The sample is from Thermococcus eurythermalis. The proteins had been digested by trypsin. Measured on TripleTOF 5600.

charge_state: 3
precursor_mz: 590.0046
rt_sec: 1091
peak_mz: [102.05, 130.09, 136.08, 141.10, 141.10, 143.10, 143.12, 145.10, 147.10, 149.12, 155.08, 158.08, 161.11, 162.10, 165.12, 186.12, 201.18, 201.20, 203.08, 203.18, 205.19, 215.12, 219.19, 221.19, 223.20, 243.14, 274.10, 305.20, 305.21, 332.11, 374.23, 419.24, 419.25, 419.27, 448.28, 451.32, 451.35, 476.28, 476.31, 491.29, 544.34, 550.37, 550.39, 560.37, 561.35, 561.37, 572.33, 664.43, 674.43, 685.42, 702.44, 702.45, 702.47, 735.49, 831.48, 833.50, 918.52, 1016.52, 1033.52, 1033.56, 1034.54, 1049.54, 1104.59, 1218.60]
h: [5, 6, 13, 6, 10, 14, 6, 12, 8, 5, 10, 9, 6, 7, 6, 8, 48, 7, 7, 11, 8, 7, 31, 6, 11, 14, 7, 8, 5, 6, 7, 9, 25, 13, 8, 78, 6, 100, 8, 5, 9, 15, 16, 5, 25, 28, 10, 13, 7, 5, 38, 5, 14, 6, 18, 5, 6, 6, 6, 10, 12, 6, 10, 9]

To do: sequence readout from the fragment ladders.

The precursor ion at m/z 590.0046 carries charge 3+, so its neutral mass is 1766.992 Da.

y ions: C-terminus first, starting mass water plus a proton (19.018):
y1 451.32: +432.30 = K(+304.21)
y2 550.39: +99.07 = V
y3 664.43: +114.04 = N
Interval from the last y ion to the full peptide (MH+): 1103.57 = unidentified residues

b ladder as read from the N-terminus, with a proton (1.007) as the base:
b1 419.25: +418.24 = N with the terminal +304.21
b2 476.28: +57.03 = G
b4 702.44: +226.16 = a gap consistent with L/I + L/I
b5 831.48: +129.04 = E
b6 918.52: +87.04 = S
b7 1033.56: +115.04 = D
b8 1104.59: +71.03 = A
Gap between the last b ion and the whole peptide (MH+, less water): 645.40 = unidentified residues

Putting the steps together: [iTRAQ8plex]-NG(226.16 Da)ESDANVK[iTRAQ8plex]. This is not a full sequence.

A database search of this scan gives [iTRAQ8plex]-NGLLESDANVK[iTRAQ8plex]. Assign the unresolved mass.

- LL: calculated 226.168, observed 226.16
Whole peptide: calculated 1766.999 Da, measured 1766.992.

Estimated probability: 0.99
Peaks accounted for:
102.05	imm. E
243.14	int LE
274.10	int SDA
305.21	tag ion
332.11	int ESD
419.25	b1+
448.28	a2+
451.32	y1+
476.28	b2+
550.39	y2+
561.37	a3+
572.33	b3-NH3+
664.43	y3+
685.42	b4-NH3+
702.44	b4+
735.49	y4+
831.48	b5+
918.52	b6+
1016.52	b7-NH3+
1033.56	b7+
1049.54	y7-NH3+
1104.59	b8+
1218.60	b9+